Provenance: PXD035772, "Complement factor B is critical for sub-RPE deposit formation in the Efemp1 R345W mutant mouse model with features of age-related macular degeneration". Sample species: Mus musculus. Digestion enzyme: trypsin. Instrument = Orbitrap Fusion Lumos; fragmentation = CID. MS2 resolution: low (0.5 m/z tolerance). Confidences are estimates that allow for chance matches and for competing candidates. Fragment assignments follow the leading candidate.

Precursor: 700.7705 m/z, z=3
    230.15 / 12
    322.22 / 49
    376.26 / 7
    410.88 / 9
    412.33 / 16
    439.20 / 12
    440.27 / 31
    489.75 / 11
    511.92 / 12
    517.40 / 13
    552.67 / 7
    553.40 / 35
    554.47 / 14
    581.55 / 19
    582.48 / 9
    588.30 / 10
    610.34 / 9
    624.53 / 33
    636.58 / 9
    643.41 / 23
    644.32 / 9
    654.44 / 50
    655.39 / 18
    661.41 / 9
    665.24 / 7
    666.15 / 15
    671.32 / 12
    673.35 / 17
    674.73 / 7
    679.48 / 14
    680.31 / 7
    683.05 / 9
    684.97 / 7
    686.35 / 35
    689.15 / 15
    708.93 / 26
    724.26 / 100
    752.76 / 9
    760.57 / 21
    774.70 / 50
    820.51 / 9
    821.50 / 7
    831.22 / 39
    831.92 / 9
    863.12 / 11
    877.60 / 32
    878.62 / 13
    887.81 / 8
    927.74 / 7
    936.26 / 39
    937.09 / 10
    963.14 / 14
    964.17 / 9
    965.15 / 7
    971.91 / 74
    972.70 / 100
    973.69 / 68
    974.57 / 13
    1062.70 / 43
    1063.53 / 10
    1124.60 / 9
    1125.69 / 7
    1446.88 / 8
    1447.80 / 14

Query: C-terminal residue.
K (lysine).

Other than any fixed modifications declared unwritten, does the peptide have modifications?
Yes. Mods: a TMT 6/10/11-plex tag on the N-terminus, a TMT 6/10/11-plex tag on K14 and a TMT 6/10/11-plex tag on K15.

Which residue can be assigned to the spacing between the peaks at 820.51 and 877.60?
Between the peaks lies a gap of 57.09, matching glycine (G), for which the residue mass is 57.02.

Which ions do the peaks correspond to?
376.26 = y1 | 412.33 = a2 | 439.20 = y4++ | 440.27 = b2 | 489.75 = b8-H2O++ | 517.40 = y6++ | 552.67 = y7++ | 553.40 = b3 | 554.47 = b3 isotope | 581.55 = y8++ | 636.58 = b4-H2O | 654.44 = b4 | 655.39 = b4 isotope | 724.26 = y11++ | 774.70 = y12++ | 820.51 = y3 | 831.22 = y13++ | 863.12 = b14++ | 877.60 = y4 | 878.62 = y4 isotope | 887.81 = y14++ | 1124.60 = b10 | 1125.69 = b10 isotope | 1446.88 = y11

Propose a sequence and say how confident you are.
1. [TMT6plex]-PILTPSTGAGVGSK[TMT6plex]K[TMT6plex], very strong

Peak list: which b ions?
b2, b3, b4, b10 and b14.

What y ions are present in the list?
y1, y3, y4, y6, y7, y8, y11, y12, y13 and y14.

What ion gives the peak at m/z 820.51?
Ion: y3. m/z: 820.51. Corresponds to the last 3 residues (SKK), charge 1+.

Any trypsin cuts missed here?
Uncut after K14; total 1.